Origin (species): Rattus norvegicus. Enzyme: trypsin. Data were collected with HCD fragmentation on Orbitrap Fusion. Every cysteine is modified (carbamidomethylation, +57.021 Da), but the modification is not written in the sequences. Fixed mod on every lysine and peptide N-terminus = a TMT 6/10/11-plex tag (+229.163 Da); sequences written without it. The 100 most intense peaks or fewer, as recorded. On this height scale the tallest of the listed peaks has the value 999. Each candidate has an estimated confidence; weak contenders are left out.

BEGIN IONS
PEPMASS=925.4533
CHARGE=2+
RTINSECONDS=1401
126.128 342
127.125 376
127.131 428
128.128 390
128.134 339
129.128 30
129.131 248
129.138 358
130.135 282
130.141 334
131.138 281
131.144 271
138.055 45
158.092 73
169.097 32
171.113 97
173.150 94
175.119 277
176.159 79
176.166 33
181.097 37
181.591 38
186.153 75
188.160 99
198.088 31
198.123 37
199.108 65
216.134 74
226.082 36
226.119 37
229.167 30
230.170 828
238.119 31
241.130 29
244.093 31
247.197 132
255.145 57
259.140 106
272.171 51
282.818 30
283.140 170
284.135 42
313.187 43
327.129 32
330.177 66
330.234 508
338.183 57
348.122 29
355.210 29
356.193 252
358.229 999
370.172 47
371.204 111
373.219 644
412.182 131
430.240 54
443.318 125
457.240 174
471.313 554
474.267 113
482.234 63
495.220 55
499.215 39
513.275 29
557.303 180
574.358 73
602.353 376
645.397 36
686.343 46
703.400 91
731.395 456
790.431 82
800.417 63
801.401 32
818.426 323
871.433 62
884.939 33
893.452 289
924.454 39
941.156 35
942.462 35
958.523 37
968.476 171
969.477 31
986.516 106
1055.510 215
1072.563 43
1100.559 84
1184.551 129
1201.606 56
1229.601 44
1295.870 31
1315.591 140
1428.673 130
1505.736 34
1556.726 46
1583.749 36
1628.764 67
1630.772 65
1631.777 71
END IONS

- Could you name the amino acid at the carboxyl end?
  R (arginine).

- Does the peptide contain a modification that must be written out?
  Yes - oxidation on M10.

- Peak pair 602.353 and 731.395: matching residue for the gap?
  With a residue mass of 129.043, glutamate (E) matches the gap of 129.042.

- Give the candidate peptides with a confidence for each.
  QLMESPANEM[Oxidation]TPTR
Estimated confidence: high
Close rivals: nothing close

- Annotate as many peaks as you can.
  reporter ion (126.13), reporter ion (127.13), reporter ion (127.13), reporter ion (128.13), reporter ion (128.13), reporter ion (129.13), reporter ion (129.13), reporter ion (129.14), reporter ion (130.14), reporter ion (130.14), reporter ion (131.14), reporter ion (131.14), y_1-NH3 (158.09), int PA (169.10), int TP-CO (171.11), y_1 (175.12), int TP-H2O (181.10), int TP (199.11), int NE-H2O (226.08), intact tag (230.17), int NE (244.09), y_2-NH3 (259.14), int PAN (283.14), a_1 (330.23), int MES (348.12), y_3-H2O (355.21), y_3-NH3 (356.19), b_1 (358.23), int SPAN (370.17), y_3 (373.22), int PANE (412.18), a_2 (443.32), y_4-NH3 (457.24), b_2 (471.31), y_4 (474.27), y_5-CH4SO (557.30), a_3 (574.36), b_3 (602.35), y_6-CH4SO (686.34), a_4 (703.40), b_4 (731.40), a_5 (790.43), b_5-H2O (800.42), b_5-NH3 (801.40), b_5 (818.43), p-CH4SO++ (893.45), a_7 (958.52), y_9-CH4SO (968.48), y_9-CH4SO M+1 (969.48), b_7 (986.52), y_10-CH4SO (1055.51), a_8 (1072.56), b_8 (1100.56), y_11-CH4SO (1184.55), a_9 (1201.61), b_9 (1229.60), y_12-CH4SO (1315.59), y_13-CH4SO (1428.67), b_12-H2O (1556.73)

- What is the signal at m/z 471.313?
  m/z 471.313 corresponds to b_2, i.e. the first 2 residues (QL), charge 1+.